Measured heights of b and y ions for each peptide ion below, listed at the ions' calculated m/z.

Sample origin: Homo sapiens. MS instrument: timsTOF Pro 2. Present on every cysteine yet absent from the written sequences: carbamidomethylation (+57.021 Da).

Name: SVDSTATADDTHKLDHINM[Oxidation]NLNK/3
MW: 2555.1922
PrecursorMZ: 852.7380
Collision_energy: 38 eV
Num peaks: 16
261.156 999 y2
302.135 706 b3
375.184 762 y6^2
490.214 540 b5
561.251 636 b6
797.412 984 y13^2
848.363 585 b9
947.957 596 y16^2
998.481 666 y17^2
999.504 510 y8
1034.000 974 y18^2
1084.524 726 y19^2
1128.040 565 y20^2
1185.553 444 y21^2
1205.551 500 b22^2
1227.615 252 y10

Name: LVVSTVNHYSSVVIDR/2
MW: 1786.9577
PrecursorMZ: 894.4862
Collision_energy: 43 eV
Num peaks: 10
290.146 950 y2
403.230 833 y3
502.298 870 y4
601.367 721 y5
688.399 796 y6
713.419 839 b7
775.431 808 y7
850.478 999 b8
938.494 746 y8
1189.596 740 y10

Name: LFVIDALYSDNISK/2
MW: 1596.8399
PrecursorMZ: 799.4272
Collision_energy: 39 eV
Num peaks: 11
261.160 977 b2
360.228 328 b3
576.299 999 y5
659.376 787 b6
663.331 948 y6
772.460 809 b7
826.394 518 y7
939.478 350 y8
1010.515 598 y9
1125.542 539 y10
1251.626 583 b11

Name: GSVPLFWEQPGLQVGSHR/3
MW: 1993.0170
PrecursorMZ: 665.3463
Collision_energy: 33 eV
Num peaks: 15
427.236 437 y8^2
454.266 428 b5
456.231 865 y4
475.762 651 y9^2
555.300 317 y5
604.313 999 y11^2
683.358 388 y6
697.352 910 y12^2
770.886 539 y13^2
853.464 366 y8
875.955 611 y15^2
950.517 504 y9
1078.575 419 y10
1207.618 518 y11
1393.697 482 y12